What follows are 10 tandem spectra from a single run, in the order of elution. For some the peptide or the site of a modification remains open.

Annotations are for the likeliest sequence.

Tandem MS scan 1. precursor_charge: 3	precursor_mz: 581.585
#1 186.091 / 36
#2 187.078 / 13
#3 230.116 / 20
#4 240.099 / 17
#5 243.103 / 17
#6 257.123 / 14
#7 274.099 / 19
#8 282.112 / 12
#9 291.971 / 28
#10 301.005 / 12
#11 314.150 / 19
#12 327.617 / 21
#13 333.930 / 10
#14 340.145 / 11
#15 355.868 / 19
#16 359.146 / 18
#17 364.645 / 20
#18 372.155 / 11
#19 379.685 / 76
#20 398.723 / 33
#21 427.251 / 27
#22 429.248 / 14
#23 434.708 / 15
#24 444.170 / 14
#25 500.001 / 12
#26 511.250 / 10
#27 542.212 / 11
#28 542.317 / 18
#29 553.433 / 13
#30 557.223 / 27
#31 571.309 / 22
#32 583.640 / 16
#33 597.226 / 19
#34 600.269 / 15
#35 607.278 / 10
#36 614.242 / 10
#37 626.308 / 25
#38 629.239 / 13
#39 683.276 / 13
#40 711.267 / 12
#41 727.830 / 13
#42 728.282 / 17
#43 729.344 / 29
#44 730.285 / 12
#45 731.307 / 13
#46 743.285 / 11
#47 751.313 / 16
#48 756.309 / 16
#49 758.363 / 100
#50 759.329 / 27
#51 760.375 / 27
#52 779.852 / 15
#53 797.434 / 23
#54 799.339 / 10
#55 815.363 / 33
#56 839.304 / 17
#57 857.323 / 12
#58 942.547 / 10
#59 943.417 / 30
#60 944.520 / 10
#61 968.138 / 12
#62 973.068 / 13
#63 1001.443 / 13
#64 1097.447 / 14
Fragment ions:
- y7, 758.363
- y7++, 379.685
- b5, 444.170
- b6, 557.223
- b7, 614.242
- b8, 743.285
- b9, 857.323
- b3-H2O, 282.112
- int. ENGA, 372.155
Likeliest peptide: GEP[+15.9949]GSP[+15.9949]GENGAP[+15.9949]GQMGPR (long shot, 30%); alternatively GEP[+15.9949]GSP[+15.9949]GENGAPGQM[+15.9949]GPR (long shot, 10%); alternatively none of these (toss-up, 60%)
Localization is not certain.

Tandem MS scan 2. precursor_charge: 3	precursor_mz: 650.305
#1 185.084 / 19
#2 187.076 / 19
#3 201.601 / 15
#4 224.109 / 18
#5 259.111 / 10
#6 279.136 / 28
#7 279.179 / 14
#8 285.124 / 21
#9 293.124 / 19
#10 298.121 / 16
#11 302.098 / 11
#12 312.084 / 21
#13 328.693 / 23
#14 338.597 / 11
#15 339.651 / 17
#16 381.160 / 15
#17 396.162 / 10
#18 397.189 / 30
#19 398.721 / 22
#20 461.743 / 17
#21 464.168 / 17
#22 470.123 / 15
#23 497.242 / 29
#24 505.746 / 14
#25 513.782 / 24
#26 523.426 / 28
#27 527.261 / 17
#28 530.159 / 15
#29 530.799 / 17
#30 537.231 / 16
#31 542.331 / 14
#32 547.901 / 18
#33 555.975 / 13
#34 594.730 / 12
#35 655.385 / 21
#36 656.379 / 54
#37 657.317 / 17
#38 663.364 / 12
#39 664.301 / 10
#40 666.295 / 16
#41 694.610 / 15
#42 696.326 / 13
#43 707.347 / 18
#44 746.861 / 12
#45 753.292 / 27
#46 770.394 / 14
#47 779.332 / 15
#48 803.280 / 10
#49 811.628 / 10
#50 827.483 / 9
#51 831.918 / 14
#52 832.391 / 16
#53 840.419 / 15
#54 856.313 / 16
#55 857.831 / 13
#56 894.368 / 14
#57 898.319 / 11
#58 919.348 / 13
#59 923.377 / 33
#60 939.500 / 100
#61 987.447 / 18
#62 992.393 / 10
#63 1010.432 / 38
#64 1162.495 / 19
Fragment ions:
- y6, 542.331
- y7, 655.385
- y10, 939.500
- y19++, 840.419
- b6, 537.231
- b9, 779.332
- b11, 923.377
- b12, 1010.432
- y10-NH3++, 461.743
- y17-NH3++, 746.861
- b12-H2O, 992.393
- b14-H2O, 1162.495
Likeliest peptide: DGPP[+15.9949]GPAGNSGSP[+15.9949]GNP[+15.9949]GIAGPK (long shot, 35%); alternatively none of these (likely, 65%)

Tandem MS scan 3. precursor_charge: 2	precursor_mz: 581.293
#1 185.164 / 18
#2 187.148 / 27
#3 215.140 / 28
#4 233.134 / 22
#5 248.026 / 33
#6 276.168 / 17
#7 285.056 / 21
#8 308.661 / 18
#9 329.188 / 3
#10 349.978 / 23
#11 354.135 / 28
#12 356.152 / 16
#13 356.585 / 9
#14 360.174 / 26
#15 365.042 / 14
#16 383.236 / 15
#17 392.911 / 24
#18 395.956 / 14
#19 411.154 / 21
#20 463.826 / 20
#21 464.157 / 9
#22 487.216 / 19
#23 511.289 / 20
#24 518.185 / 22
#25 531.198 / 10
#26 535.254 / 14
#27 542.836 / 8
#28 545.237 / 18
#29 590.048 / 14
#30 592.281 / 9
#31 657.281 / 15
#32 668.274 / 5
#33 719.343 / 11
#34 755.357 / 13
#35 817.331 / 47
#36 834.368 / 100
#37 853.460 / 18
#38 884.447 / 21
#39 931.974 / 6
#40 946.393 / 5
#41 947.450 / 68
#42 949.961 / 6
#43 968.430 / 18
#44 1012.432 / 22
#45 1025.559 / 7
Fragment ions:
- y2, 276.168
- y6, 719.343
- y6++, 360.174
- y7, 834.368
- y8, 947.450
- b2, 215.140
- y7-NH3, 817.331
- a2, 187.148
Likeliest peptide: TILDQEADTR (likely, 65%); alternatively none of these (long shot, 35%)

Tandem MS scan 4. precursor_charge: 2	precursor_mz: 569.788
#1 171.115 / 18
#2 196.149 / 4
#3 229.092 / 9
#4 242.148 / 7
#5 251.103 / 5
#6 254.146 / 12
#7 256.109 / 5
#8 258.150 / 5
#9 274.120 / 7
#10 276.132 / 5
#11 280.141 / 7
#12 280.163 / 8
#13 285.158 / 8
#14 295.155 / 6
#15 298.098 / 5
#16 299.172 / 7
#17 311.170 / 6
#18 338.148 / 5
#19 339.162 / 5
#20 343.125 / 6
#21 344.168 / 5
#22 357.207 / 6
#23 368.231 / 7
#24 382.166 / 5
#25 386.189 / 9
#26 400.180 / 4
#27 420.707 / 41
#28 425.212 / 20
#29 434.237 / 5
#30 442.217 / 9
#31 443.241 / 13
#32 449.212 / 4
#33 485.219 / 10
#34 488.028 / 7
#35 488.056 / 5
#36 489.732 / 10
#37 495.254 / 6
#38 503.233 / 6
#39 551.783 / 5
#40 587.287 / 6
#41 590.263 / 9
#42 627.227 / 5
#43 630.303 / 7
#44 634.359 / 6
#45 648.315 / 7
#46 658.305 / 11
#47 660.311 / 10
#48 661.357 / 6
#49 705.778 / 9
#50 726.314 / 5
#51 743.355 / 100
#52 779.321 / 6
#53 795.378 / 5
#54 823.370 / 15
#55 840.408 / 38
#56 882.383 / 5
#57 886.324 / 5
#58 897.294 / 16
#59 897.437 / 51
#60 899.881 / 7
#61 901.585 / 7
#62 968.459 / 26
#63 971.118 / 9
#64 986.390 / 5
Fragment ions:
- y6, 630.303
- y7, 743.355
- y8, 840.408
- y8++, 420.707
- y9, 897.437
- y9++, 449.212
- y10, 968.459
- b2, 171.115
- b3, 242.148
- b4, 299.172
- y4-NH3, 425.212
- y7-NH3, 726.314
- y8-NH3, 823.370
Likeliest peptide: GLAGPP[+15.9949]GMP[+15.9949]GPR (long shot, 35%); alternatively none of these (likely, 65%)

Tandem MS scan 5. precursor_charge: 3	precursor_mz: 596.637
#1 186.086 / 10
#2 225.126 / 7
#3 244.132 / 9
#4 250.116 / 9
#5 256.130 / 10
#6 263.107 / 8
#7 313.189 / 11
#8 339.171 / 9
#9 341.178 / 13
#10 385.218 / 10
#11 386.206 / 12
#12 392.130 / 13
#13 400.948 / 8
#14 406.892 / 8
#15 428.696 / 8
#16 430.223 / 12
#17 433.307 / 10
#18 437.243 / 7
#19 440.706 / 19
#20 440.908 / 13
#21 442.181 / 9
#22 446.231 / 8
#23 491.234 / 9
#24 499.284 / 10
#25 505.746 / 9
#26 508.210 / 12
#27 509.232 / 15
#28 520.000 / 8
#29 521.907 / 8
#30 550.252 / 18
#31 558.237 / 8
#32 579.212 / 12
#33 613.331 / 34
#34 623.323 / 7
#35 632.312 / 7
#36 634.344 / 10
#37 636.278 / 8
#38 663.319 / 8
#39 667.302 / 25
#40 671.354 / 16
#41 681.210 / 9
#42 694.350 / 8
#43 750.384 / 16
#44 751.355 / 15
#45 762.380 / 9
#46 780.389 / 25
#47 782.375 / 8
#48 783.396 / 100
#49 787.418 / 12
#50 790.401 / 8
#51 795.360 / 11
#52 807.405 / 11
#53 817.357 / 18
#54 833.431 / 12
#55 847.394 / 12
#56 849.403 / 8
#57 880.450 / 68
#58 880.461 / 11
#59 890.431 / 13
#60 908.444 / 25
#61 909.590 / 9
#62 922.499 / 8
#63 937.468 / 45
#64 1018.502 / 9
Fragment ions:
- y7, 613.331
- y9, 783.396
- y10, 880.450
- y11, 937.468
- b3, 256.130
- b8, 667.302
- b9, 780.389
- b11, 908.444
- y5-NH3, 386.206
- b9-H2O, 762.380
- b11-H2O, 890.431
- int. PP[+15.9949]GPSG, 509.232
Likeliest peptide: TGPP[+15.9949]GPSGIAGPP[+15.9949]GPP[+15.9949]GAAGK (long shot, 35%); alternatively none of these (likely, 65%)

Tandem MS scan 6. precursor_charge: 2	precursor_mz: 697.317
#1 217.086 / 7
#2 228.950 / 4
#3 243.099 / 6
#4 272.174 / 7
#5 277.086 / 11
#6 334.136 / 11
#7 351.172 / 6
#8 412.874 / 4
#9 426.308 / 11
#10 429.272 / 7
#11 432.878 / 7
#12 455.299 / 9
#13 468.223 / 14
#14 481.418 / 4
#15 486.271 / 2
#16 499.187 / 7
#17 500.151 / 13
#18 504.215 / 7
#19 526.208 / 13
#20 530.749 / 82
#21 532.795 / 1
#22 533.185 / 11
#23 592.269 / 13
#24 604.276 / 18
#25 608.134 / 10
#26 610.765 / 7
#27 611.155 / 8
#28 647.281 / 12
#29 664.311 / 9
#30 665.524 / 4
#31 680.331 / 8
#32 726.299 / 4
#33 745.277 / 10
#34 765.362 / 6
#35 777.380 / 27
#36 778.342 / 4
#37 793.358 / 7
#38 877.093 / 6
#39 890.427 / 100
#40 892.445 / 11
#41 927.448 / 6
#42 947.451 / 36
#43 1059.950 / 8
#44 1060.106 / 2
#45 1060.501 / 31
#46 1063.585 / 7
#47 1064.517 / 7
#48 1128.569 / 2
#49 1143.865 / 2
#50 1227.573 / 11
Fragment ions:
- y2, 272.174
- y6, 680.331
- y7, 793.358
- y8, 890.427
- y9, 947.451
- y10, 1060.501
- y10++, 530.749
- y11++, 604.276
- b3, 334.136
- b5, 504.215
Likeliest peptide: EGFP[+15.9949]GPP[+15.9949]GFM[+15.9949]GPR (long shot, 35%); alternatively EGFP[+15.9949]GP[+15.9949]PGFM[+15.9949]GPR (long shot, 25%); alternatively EGFP[+15.9949]GP[+15.9949]P[+15.9949]GFMGPR (long shot, 15%); alternatively none of these (long shot, 25%)
Localization is not certain.

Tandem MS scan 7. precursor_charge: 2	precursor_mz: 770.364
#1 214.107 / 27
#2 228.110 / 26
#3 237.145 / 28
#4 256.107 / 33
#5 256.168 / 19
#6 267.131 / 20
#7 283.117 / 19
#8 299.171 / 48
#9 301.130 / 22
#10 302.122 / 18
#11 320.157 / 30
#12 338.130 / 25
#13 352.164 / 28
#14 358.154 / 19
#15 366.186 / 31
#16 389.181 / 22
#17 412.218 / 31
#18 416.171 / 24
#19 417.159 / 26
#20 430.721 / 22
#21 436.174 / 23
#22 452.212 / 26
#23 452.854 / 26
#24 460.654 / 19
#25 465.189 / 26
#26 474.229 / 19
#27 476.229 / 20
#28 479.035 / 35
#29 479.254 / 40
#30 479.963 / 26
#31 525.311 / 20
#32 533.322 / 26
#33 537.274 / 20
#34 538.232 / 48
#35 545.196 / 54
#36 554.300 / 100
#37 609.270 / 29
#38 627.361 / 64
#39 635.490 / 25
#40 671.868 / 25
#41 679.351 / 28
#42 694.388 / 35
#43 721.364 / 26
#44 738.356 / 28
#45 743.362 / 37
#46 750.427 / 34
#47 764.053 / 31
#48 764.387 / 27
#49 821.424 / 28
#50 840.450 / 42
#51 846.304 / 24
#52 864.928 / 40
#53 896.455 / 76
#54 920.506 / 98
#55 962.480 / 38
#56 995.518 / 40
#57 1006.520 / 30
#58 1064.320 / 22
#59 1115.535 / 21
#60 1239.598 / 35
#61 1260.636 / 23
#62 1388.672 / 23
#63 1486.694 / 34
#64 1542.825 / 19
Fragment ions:
- y5, 627.361
- y8, 896.455
- y9, 995.518
- y11, 1239.598
- b2, 301.130
- b4, 545.196
- y7-H2O, 821.424
- b2-H2O, 283.117
Likeliest peptide: NWDEVGPDPNQLR (likely, 80%); alternatively none of these (long shot, 20%)

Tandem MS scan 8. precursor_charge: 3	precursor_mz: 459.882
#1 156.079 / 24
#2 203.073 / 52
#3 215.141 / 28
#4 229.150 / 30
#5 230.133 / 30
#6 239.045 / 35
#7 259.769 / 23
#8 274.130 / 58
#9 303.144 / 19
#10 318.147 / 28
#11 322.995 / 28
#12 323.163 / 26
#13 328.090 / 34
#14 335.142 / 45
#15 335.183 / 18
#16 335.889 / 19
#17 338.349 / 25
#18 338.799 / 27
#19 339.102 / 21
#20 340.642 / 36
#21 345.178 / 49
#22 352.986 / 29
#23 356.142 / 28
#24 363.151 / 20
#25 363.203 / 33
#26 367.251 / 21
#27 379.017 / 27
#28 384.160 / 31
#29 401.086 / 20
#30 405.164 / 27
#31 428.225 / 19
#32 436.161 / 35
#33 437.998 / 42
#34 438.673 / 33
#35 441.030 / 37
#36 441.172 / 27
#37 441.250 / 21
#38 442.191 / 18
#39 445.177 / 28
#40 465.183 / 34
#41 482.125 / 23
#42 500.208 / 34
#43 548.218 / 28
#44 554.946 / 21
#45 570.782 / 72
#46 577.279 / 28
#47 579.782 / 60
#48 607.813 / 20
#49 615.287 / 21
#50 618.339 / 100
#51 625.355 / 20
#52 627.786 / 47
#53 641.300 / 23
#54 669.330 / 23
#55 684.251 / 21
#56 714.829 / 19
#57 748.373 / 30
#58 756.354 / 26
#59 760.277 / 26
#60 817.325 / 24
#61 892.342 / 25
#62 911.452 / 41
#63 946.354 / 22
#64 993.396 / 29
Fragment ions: none made
Likeliest peptide: unidentified

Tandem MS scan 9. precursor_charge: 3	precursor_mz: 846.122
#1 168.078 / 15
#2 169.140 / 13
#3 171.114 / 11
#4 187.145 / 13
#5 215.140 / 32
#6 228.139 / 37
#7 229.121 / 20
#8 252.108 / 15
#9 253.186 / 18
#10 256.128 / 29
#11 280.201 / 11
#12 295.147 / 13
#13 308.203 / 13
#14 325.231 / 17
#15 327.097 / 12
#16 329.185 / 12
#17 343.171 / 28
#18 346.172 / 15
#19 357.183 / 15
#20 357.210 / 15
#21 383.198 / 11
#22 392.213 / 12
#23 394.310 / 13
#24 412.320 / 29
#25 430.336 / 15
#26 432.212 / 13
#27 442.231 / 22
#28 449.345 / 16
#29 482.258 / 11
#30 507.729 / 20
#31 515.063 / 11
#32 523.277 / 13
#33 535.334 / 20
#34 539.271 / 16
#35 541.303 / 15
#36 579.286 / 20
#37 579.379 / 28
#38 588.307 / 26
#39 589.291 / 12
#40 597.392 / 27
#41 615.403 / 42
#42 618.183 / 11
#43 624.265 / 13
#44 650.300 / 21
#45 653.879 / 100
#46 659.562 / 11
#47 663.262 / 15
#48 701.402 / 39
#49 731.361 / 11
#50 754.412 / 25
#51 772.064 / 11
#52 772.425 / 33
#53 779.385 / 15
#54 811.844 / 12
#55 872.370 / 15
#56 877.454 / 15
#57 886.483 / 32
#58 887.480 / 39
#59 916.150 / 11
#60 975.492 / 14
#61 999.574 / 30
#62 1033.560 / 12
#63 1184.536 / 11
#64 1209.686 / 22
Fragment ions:
- y5, 588.307
- y6, 701.402
- y7, 772.425
- y8, 886.483
- y9, 999.574
- y11, 1209.686
- y12++, 653.879
- b3, 228.139
- b5, 442.231
- b6, 541.303
- y3-NH3, 343.171
- y7-H2O, 754.412
Likeliest peptide: GAVVDVQFDEGLPPILNALEVQGR (very likely, 90%)
Formula: C113H182N30O36; Backbone bonds with an ion: 10 of 23; Taxon: Mus musculus; Peptide ends: one end was not made by the enzyme

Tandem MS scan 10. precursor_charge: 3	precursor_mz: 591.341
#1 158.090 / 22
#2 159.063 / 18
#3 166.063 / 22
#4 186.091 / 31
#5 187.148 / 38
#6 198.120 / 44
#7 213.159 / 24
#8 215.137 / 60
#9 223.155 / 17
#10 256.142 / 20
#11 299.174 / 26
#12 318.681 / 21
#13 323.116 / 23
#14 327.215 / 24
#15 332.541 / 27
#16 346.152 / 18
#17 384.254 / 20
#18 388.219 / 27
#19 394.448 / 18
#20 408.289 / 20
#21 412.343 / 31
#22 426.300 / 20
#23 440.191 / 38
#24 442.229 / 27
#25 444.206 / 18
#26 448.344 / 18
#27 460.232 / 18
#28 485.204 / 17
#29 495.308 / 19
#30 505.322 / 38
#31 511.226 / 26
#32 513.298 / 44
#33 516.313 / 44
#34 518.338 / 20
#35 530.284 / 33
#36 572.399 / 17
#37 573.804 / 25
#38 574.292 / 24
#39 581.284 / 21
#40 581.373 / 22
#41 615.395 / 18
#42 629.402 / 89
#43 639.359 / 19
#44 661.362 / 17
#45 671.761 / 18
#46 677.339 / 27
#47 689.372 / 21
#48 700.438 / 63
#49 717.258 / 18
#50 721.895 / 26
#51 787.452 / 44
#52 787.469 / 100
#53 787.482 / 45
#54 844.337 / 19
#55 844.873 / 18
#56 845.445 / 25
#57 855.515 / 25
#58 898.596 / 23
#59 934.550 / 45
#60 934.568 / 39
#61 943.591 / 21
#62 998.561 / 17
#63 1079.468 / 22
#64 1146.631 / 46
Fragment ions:
- y4, 516.313
- y5, 629.402
- y6, 700.438
- y7, 787.469
- y8, 934.550
- y10, 1146.631
- y10++, 573.804
- b2, 215.137
- b5, 513.298
- y1-NH3, 158.090
- y3-NH3, 384.254
- int. IGQ, 299.174
Likeliest peptide: TIIGQLPDFSAIDLIR (near certain, 99%)
Formula: C81H134N20O24; Backbone bonds with an ion: 8 of 15; Taxon: Mus musculus; Peptide ends: one end was not made by the enzyme

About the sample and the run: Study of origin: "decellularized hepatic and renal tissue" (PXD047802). The specimen is from Mus musculus. The study characterizes the extracellular matrix proteome (matrisome) of mouse liver and kidney scaffolds produced by whole-organ perfusion decellularization. Decellularized liver and kidney scaffolds were analyzed by label-free shotgun proteomics to compare tissue-specific matrisome composition. The proteins were cleaved with trypsin. These spectra were measured on impact II.